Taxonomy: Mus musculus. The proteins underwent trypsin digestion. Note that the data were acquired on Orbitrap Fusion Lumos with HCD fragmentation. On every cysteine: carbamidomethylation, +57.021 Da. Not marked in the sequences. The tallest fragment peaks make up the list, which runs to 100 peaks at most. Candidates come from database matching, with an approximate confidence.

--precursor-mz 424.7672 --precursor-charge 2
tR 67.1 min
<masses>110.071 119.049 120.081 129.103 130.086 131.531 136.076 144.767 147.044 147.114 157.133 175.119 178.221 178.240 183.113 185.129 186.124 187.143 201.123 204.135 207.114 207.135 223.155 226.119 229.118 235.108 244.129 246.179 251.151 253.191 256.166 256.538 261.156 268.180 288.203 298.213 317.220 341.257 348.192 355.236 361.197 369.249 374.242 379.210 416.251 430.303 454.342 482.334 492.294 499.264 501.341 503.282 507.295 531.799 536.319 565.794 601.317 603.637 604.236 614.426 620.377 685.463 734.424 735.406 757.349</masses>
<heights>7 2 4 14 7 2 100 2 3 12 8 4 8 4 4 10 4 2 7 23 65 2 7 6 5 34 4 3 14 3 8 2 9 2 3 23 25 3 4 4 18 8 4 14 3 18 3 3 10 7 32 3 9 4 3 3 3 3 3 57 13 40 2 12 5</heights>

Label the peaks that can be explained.
y1-18 129.103
y1-17 130.086
imm(Y) 136.076
y1 147.114
internal AL-28 157.133
internal AL 185.129
y2-18 186.124
y2 204.135
a2 207.114
b2 235.108
internal ALA 256.166
internal LAL 298.213
y3 317.220
b3 348.192
internal ALLG 355.236
internal ALAL 369.249
parent-17^2 416.251
y4 430.303
y5 501.341
y6 614.426
y7 685.463

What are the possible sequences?
YALALLGK
Confidence: 99%

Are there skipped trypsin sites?
Count: 0.

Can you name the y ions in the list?
y1, y2, y3, y4, y5, y6 and y7.

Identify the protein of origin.
Complement C3 (C3, Q2UVX4, Bos taurus), residues 1193 to 1200.